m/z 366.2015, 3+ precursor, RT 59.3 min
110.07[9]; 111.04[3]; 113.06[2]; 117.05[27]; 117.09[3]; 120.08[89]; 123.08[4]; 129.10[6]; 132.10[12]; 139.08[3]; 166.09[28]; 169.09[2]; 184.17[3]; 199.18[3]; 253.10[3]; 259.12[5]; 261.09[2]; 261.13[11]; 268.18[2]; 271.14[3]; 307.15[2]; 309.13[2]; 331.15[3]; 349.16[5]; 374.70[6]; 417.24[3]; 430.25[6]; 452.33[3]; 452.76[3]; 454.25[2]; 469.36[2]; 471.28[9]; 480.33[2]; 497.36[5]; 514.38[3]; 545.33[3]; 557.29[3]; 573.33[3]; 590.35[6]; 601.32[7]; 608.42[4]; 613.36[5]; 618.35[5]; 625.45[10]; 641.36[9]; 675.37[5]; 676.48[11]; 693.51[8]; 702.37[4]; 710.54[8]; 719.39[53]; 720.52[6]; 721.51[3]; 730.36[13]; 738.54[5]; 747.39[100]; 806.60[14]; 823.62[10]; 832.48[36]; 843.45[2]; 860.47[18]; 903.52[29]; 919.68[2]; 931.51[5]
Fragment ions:
166.09	y1+
471.28	b4+
618.35	b5+
747.39	b6+
860.47	b7+
931.51	b8+
454.25	b4-NH3+
601.32	b5-NH3+
730.36	b6-NH3+
843.45	b7-NH3+
590.35	a5+
719.39	a6+
832.48	a7+
903.52	a8+
120.08	imm. F
Proposed peptide: TRGRFELAF (very high)
PTMs: none | Formula: C50H77N15O13 | Calculated mass: 1095.5825 Da | Error: +0.1 ppm | Bonds covered: 5 of 8 | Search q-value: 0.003 | Source protein: Mitochondrial import inner membrane translocase subunit Tim23 (TIMM23, O14925) | Protein's organism: Homo sapiens

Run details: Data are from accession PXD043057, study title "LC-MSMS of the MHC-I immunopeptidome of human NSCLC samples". The sample comes from Homo sapiens. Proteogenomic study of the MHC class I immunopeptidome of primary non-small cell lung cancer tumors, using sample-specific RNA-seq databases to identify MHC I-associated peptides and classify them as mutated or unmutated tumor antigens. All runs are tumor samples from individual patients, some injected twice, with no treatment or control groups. The sample: material: lung tumor tissue; clinical group: non-small cell lung carcinoma; extract: MHC class I immunoprecipitation (W6/32), eluted peptides. The samples were not digested with a protease. Tandem mass spectra were obtained on orbitrap.